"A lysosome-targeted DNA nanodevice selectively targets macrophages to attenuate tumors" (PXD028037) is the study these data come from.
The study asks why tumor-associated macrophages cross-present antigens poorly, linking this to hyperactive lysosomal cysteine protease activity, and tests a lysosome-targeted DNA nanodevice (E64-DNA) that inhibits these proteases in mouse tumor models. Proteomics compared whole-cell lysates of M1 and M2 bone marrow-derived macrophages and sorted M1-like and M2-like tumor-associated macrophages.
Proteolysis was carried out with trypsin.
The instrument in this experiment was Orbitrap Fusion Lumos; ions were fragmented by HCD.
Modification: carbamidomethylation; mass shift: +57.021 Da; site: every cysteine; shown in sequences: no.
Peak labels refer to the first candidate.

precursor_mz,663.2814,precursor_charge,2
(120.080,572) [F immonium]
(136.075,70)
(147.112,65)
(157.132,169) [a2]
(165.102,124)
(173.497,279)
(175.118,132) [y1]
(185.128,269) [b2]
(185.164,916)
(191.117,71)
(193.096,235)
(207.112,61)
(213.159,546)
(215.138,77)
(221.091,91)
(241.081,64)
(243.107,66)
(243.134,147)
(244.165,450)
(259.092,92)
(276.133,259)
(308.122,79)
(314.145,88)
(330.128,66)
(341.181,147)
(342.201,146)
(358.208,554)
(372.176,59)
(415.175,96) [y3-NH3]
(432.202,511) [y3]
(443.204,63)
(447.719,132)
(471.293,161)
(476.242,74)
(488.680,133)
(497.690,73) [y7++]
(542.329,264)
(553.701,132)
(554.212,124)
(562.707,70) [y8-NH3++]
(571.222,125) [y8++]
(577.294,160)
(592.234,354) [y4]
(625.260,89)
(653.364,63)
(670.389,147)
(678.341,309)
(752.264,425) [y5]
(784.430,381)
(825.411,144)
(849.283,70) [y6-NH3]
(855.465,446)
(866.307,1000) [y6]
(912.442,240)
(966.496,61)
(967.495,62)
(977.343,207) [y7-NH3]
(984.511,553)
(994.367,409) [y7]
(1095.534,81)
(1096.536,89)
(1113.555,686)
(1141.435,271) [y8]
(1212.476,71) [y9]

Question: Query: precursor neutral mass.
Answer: 1324.548 Da, obtained as 2 × (m/z − 1.00728).

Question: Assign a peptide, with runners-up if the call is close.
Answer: LAFQNCCPCR, 99%
Likely co-fragmented peptide: VLEEANQAINPK, charge 2, m/z 663.36; its peaks: y1 147.112, b2 213.159, y2 244.165, b3 342.201, y3 358.208, y4 471.293, y5 542.329, y6 670.389, y7 784.430, y8 855.465, y9 984.511, y10 1113.555